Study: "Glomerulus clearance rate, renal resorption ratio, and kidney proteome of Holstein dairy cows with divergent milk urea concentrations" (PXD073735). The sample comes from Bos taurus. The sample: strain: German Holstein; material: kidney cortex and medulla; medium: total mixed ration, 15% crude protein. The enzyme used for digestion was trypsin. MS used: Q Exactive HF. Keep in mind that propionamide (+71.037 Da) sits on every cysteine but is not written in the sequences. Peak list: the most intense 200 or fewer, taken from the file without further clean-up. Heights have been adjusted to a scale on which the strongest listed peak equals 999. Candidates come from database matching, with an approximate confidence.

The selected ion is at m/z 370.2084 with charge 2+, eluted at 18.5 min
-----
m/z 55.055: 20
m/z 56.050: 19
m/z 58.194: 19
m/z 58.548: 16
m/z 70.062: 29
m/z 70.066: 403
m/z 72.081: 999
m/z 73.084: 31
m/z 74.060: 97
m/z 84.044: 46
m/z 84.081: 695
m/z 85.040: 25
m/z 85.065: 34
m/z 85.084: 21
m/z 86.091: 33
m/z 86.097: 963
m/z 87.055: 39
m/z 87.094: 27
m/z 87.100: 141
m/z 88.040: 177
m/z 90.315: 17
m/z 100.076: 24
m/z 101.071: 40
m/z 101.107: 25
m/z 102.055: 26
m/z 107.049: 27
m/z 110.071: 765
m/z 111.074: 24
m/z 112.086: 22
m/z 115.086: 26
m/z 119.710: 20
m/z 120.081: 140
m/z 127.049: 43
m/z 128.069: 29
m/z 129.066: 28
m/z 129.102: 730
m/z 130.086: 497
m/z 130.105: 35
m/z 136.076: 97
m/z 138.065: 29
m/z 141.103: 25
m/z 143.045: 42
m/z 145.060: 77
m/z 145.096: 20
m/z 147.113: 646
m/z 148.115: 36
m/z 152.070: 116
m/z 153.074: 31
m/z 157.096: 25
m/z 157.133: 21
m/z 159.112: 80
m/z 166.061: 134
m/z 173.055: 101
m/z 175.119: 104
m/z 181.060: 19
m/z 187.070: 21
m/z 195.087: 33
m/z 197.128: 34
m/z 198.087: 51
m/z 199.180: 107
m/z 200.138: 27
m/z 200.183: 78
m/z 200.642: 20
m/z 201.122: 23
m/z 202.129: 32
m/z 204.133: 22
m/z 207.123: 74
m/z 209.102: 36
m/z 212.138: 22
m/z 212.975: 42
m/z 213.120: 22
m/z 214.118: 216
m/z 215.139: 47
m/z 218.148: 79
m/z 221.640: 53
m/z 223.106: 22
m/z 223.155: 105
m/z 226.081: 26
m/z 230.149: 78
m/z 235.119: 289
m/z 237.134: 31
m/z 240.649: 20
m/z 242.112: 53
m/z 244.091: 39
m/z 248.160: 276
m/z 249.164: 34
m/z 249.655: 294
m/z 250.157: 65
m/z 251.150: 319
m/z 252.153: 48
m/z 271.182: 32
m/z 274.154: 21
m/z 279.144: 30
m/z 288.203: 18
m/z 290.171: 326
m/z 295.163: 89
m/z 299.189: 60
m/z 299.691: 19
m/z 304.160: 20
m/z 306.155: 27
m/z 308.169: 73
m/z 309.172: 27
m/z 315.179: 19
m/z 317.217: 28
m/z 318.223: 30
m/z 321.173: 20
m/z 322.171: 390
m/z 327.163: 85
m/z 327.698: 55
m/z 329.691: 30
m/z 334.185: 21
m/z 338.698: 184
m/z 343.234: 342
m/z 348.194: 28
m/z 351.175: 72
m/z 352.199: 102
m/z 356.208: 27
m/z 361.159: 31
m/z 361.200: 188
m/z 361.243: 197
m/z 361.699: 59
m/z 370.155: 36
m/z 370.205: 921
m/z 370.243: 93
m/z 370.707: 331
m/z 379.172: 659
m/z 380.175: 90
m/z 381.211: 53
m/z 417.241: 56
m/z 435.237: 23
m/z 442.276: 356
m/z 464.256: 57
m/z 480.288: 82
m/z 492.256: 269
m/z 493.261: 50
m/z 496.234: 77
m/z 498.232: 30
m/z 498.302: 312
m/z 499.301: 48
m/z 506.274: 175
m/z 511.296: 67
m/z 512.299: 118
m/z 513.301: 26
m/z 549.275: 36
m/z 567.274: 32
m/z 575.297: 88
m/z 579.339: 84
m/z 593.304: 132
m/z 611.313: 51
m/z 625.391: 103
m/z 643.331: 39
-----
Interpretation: (+27.99)-GGVHLTK 75%
Precursor neutral mass: 738.402 Da
Assigned peaks:
72.081: Imm-V
86.097: Imm-L/I
370.205: precursor++
110.071: Imm-H
129.102: y1-H2O
84.081: Imm-K-NH3
379.172: b4
147.113: y1
130.086: y1-NH3
343.234: y3-H2O
370.707: precursor++ 13C
251.150: int HL
498.302: y4
249.655: y4++
248.160: y2
492.256: b5
214.118: a3
361.243: y3
361.200: precursor-H2O++
87.100: Imm-L/I 13C
593.304: b6
223.155: int HL-CO
352.199: int HLT
74.060: Imm-T
380.175: b4 13C
575.297: b6-H2O
480.288: y4-H2O
230.149: y2-H2O
351.175: a4
250.157: y4++ 13C
299.189: y5++
361.699: precursor-H2O++ 13C
327.698: y6++
242.112: b3
493.261: b5 13C
499.301: y4 13C
252.153: int HL 13C
215.139: int LT
143.045: b2
148.115: y1 13C
130.105: y1-H2O 13C
197.128: int LT-H2O
249.164: y2 13C
73.084: Imm-V 13C
237.134: int VH
361.159: b4-H2O
157.096: int GV
101.107: Imm-K
111.074: Imm-H 13C
334.185: int HLT-H2O
85.084: Imm-K-NH3 13C
240.649: y4-H2O++
299.691: y5++ 13C